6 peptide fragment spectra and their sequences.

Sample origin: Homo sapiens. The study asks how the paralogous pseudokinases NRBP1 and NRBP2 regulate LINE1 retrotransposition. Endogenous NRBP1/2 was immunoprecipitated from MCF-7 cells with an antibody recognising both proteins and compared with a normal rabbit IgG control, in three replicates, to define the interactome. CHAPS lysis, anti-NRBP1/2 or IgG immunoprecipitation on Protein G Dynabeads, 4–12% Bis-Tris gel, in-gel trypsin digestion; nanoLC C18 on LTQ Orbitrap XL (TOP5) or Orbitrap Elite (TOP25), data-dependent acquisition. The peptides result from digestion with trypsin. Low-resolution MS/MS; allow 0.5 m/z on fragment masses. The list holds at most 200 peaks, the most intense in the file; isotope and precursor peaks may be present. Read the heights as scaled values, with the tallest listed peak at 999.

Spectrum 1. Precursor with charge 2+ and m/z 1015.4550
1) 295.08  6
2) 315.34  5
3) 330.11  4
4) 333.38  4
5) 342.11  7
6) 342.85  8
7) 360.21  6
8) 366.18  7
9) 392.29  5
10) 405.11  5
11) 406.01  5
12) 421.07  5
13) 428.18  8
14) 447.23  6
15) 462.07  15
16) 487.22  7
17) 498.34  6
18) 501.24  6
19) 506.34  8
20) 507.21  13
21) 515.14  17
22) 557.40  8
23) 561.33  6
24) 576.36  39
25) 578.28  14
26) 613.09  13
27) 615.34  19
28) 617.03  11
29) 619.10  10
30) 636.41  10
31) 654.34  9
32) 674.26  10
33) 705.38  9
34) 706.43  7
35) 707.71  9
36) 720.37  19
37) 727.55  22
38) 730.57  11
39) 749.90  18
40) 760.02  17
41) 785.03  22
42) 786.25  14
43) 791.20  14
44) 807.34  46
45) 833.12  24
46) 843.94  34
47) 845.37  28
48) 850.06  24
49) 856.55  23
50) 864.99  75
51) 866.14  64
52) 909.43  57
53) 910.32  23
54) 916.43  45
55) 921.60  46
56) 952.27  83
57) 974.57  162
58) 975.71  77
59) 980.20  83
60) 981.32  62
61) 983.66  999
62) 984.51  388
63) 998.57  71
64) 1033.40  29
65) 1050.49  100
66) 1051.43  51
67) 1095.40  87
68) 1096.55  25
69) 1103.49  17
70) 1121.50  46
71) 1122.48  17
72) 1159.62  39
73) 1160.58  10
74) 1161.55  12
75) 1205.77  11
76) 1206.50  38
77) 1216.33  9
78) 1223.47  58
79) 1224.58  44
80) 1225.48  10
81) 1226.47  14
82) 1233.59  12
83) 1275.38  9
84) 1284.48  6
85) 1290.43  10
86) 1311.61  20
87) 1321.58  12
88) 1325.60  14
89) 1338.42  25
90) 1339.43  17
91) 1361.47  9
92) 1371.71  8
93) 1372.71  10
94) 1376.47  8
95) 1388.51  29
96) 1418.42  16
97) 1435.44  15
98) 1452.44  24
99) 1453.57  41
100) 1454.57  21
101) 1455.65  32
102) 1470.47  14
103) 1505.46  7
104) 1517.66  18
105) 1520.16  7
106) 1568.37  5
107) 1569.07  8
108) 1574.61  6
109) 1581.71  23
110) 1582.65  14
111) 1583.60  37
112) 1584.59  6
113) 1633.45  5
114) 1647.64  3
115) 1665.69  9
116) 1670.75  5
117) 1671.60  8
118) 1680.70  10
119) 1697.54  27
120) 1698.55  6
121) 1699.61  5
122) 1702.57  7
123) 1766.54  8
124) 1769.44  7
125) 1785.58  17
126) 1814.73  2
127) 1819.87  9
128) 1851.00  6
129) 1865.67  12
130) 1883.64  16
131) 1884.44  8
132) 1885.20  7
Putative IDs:
* TSLFENDKDAGM[Oxidation]ENESVK (prob. 0.99)
Fragment matches: 576.36 y_5, 909.43 y_8, 1095.40 y_10, 1223.47 y_11, 1581.71 y_14, 864.99 y_15²⁺, 921.60 y_16²⁺, 807.34 b_7, 1050.49 b_9, 1121.50 b_10, 1454.57 b_13, 1697.54 b_15, 1206.50 y_11-NH3, 1033.40 b_9-NH3, 910.32 y_8 isotope, 1051.43 b_9 isotope, 1096.55 y_10 isotope, 1122.48 b_10 isotope, 1224.58 y_11 isotope, 1582.65 y_14 isotope, 1698.55 b_15 isotope

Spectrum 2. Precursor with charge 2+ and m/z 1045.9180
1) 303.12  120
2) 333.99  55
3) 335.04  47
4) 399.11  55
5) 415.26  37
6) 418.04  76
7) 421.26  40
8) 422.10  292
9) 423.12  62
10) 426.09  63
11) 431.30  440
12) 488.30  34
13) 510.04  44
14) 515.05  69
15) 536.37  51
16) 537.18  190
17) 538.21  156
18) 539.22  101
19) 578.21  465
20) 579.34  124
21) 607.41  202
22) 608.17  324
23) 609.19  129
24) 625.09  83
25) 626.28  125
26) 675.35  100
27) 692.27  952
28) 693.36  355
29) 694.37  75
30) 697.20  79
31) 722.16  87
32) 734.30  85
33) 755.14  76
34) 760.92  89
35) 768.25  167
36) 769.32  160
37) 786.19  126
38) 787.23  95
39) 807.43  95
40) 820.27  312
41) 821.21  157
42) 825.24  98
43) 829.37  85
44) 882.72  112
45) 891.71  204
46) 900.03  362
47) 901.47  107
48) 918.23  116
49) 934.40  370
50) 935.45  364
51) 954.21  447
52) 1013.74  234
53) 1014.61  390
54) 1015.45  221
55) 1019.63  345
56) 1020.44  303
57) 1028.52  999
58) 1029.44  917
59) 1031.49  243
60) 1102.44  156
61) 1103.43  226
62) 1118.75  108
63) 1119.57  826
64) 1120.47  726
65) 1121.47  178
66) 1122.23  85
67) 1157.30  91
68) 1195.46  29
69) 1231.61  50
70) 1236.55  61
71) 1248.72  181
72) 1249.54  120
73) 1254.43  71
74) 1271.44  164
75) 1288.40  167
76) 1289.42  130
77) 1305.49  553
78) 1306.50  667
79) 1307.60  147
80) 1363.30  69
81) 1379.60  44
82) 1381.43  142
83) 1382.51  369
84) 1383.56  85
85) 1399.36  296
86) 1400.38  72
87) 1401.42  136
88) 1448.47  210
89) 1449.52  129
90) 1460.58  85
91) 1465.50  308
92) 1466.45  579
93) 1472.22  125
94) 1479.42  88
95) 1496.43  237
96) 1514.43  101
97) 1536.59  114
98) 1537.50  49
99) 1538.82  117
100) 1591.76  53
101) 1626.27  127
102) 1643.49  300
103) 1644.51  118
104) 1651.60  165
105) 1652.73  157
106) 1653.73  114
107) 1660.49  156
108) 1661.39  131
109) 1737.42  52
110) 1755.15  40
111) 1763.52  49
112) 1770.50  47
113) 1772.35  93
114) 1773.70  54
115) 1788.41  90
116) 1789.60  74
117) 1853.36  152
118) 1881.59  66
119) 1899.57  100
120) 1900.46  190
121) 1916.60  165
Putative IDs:
* EYM[Oxidation]DAC[Carbamidomethyl]GEANNQNFQQR (prob. 0.99)
Fragment matches: 303.12 y_2, 431.30 y_3, 578.21 y_4, 692.27 y_5, 820.27 y_6, 934.40 y_7, 1119.57 y_9, 1305.49 y_11, 1465.50 y_12, 1536.59 y_13, 1651.60 y_14, 900.03 y_15²⁺, 786.19 b_6, 1157.30 b_10, 1271.44 b_11, 1399.36 b_12, 1660.49 b_14, 1916.60 b_16, 1102.44 y_9-NH3, 1231.61 y_10-NH3, 1448.47 y_12-NH3, 422.10 b_3-H2O, 608.17 b_5-H2O, 825.24 b_7-H2O, 954.21 b_8-H2O, 1254.43 b_11-NH3, 1381.43 b_12-H2O, 1496.43 b_13-NH3, 1643.49 b_14-NH3, 1770.50 b_15-H2O, 1899.57 b_16-NH3, 423.12 b_3-H2O isotope, 579.34 y_4 isotope, 609.19 b_5-H2O isotope, 693.36 y_5 isotope, 821.21 y_6 isotope, 1120.47 y_9 isotope, 1400.38 b_12 isotope, 1449.52 y_12-NH3 isotope, 1537.50 y_13 isotope, 1644.51 b_14-NH3 isotope, 1652.73 y_14 isotope, 1661.39 b_14 isotope

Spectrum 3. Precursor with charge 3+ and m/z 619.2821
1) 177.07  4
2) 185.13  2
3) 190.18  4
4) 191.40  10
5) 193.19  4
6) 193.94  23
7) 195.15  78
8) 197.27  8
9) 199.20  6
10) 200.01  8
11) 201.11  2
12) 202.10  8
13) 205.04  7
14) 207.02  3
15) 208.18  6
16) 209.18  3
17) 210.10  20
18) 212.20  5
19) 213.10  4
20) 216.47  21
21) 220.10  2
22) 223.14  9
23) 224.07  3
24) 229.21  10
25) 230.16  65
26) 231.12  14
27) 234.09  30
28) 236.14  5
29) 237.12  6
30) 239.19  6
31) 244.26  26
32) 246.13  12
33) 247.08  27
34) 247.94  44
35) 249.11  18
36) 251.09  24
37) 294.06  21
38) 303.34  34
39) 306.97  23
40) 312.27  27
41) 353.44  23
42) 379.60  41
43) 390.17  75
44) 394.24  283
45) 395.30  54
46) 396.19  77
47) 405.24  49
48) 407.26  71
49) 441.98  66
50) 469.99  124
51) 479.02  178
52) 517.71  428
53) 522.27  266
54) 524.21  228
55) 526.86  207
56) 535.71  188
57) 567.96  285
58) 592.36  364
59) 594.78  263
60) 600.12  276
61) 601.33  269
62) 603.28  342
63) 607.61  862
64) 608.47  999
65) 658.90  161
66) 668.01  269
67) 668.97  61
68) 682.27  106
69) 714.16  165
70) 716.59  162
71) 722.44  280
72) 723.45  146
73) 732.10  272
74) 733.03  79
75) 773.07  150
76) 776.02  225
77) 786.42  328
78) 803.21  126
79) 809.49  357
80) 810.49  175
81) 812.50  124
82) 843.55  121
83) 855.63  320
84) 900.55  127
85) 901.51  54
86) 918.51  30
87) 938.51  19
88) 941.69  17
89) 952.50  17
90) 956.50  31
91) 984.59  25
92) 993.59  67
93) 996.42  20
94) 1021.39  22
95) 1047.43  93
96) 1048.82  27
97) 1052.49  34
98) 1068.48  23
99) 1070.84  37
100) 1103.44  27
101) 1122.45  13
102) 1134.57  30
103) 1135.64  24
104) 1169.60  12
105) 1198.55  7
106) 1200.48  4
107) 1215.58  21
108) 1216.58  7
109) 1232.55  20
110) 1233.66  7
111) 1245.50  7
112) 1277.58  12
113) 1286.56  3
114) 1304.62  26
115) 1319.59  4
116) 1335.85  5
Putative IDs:
* GHVLSYEGGM[Oxidation]SVTQC[Carbamidomethyl]SK (prob. 0.99)
Fragment matches: 234.09 y_2, 394.24 y_3, 522.27 y_4, 312.27 y_5²⁺, 722.44 y_6, 809.49 y_7, 405.24 y_7²⁺, 956.50 y_8, 479.02 y_8²⁺, 535.71 y_10²⁺, 600.12 y_11²⁺, 682.27 y_12²⁺, 195.15 b_2, 294.06 b_3, 407.26 b_4, 786.42 b_7, 843.55 b_8, 1047.43 b_10, 524.21 b_10²⁺, 1134.57 b_11, 567.96 b_11²⁺, 668.01 b_13²⁺, 732.10 b_14²⁺, 855.63 b_16²⁺, 469.99 y_8-H2O²⁺, 996.42 y_9-NH3, 1052.49 y_10-H2O, 526.86 y_10-H2O²⁺, 716.59 y_13-H2O²⁺, 773.07 y_14-H2O²⁺, 1215.58 b_12-H2O, 608.47 b_12-H2O²⁺, 658.90 b_13-H2O²⁺, 395.30 y_3 isotope, 723.45 y_6 isotope, 810.49 y_7 isotope, 1135.64 b_11 isotope, 1216.58 b_12-H2O isotope

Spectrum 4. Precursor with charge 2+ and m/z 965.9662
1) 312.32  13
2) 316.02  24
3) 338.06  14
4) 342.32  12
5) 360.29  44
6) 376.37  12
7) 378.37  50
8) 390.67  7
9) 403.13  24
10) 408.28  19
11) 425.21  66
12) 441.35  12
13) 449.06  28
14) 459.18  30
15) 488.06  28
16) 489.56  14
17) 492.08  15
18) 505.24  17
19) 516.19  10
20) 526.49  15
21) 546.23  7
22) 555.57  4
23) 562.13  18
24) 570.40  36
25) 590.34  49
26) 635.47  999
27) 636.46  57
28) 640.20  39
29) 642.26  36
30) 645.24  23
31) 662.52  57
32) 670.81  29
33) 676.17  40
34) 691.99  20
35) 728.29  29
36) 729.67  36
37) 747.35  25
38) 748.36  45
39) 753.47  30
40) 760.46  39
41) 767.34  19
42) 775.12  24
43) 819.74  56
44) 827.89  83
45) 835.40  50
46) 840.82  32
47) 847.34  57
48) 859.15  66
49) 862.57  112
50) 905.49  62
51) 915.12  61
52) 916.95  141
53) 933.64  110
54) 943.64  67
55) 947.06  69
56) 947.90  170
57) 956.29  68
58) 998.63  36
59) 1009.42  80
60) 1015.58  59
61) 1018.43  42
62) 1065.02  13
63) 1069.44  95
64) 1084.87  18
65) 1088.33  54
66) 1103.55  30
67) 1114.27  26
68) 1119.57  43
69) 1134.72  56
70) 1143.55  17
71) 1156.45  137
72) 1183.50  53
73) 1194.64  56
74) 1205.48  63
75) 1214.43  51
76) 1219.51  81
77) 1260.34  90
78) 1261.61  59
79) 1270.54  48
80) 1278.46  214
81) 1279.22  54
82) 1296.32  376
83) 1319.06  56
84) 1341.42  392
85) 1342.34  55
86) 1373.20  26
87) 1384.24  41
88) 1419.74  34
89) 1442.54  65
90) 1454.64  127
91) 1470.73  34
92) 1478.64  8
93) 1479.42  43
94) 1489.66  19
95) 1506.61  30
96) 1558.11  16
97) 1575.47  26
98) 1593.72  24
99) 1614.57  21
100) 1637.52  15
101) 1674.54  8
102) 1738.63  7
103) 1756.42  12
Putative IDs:
* M[Oxidation]ETVLGQSM[Oxidation]SSLPLSYR (prob. 0.99)
Fragment matches: 338.06 y_2, 425.21 y_3, 635.47 y_5, 748.36 y_6, 835.40 y_7, 1069.44 y_9, 1156.45 y_10, 1341.42 y_12, 1454.64 y_13, 827.89 y_15²⁺, 590.34 b_5, 775.12 b_7, 862.57 b_8, 1009.42 b_9, 1183.50 b_11, 1296.32 b_12, 1506.61 b_14, 1593.72 b_15, 905.49 y_8-NH3, 459.18 b_4-H2O, 1278.46 b_12-H2O, 449.06 a_4, 747.35 a_7, 636.46 y_5 isotope, 1342.34 y_12 isotope

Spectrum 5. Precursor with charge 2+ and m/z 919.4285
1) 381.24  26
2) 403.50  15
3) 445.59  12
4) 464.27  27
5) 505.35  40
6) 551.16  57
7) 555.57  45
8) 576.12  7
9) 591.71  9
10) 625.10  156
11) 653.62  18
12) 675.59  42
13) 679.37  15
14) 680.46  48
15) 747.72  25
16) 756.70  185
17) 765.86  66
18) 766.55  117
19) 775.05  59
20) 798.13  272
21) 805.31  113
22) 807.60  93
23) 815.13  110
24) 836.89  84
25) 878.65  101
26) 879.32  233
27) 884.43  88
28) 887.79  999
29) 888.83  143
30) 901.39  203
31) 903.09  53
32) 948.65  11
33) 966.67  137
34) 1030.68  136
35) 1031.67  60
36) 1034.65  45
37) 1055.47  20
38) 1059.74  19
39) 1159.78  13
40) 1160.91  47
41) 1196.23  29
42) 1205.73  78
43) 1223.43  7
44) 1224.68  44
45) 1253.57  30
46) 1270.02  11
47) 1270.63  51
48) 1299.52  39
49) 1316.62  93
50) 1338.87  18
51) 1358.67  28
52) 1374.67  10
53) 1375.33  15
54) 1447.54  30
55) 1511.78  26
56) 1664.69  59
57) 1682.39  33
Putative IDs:
* KPTHSQEPQGPEAM[Oxidation]ER (prob. 0.90)
Fragment matches: 805.31 y_7, 1030.68 y_9, 1511.78 y_13, 756.70 y_13²⁺, 464.27 b_4, 551.16 b_5, 679.37 b_6, 1316.62 b_12, 505.35 y_4-NH3, 1270.63 y_11-NH3, 1299.52 b_12-NH3, 1031.67 y_9 isotope

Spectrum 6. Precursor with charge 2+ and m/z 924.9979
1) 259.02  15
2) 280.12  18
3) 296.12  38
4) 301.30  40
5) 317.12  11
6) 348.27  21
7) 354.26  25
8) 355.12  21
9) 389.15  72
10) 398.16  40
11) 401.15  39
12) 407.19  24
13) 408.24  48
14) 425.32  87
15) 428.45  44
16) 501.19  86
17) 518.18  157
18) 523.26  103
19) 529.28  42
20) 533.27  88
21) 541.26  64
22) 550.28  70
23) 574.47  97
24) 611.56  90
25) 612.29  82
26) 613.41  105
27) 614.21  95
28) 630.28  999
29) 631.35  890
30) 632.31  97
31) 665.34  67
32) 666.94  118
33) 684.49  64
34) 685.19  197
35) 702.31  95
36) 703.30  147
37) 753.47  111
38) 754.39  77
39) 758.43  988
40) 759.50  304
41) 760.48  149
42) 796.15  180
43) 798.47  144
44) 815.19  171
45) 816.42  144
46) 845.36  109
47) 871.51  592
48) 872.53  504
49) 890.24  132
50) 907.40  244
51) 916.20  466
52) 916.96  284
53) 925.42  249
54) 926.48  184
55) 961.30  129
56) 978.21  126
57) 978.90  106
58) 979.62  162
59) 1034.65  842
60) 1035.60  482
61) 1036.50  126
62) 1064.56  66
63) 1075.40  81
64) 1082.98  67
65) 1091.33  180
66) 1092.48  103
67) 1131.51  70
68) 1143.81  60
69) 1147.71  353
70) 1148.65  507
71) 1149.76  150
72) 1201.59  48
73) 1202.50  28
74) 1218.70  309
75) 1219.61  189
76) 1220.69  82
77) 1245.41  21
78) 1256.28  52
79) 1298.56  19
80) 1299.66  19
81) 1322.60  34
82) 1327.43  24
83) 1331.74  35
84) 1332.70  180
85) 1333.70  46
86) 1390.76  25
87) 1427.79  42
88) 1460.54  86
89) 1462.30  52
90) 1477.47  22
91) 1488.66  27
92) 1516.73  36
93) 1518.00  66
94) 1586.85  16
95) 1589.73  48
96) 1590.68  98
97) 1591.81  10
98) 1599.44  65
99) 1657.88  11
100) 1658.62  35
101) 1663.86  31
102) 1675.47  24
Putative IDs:
* C[Carbamidomethyl]VEELALYLKPLSSAR (prob. 0.99)
Fragment matches: 533.27 y_5, 630.28 y_6, 758.43 y_7, 871.51 y_8, 1034.65 y_9, 1147.71 y_10, 574.47 y_10²⁺, 1218.70 y_11, 1331.74 y_12, 1589.73 y_14, 845.36 y_15²⁺, 389.15 b_3, 518.18 b_4, 702.31 b_6, 815.19 b_7, 978.21 b_8, 1091.33 b_9, 1516.73 b_13, 612.29 y_6-H2O, 1298.56 b_11-H2O, 1299.66 b_11-NH3, 1586.85 b_14-NH3, 1657.88 b_15-NH3, 613.41 b_5-H2O or y_6-NH3, 916.20 p-H2O²⁺, 759.50 y_7 isotope, 1035.60 y_9 isotope, 1092.48 b_9 isotope